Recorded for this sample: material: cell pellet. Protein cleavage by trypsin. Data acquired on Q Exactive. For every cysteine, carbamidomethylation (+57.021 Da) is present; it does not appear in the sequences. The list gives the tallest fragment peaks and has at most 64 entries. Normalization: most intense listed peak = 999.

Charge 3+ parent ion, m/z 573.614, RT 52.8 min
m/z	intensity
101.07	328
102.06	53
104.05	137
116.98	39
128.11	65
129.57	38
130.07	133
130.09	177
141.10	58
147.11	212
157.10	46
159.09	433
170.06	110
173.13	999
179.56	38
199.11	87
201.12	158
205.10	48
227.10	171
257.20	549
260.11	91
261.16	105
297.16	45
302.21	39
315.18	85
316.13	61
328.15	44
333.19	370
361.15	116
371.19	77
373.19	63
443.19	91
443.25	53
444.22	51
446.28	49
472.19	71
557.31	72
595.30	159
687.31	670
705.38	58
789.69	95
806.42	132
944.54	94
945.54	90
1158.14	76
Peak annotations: immonium Q = 101.07, immonium E = 102.06, immonium M = 104.05, y1-NH3 = 130.09, y1 = 147.11, immonium W = 159.09, b2 = 315.18, internal PET = 328.15, y2 = 333.19, internal TMQ = 361.15, internal MQL = 373.19, b3 = 444.22, y3 = 446.28, y4-NH3 = 557.31, b6 = 687.31, y5 = 705.38, y6 = 806.42
Leading candidate: KWEAGDPETMQLWK (99%)
PTMs: none
Chemical formula: C78H115N19O23S
Theoretical neutral mass: 1717.8134 Da
Share of listed intensity explained: 45%
Backbone bonds with an ion: 8 of 13
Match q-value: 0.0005
Order not fixed by the main ion series: K1-W2, A4-D6, P7-E8, M10-Q11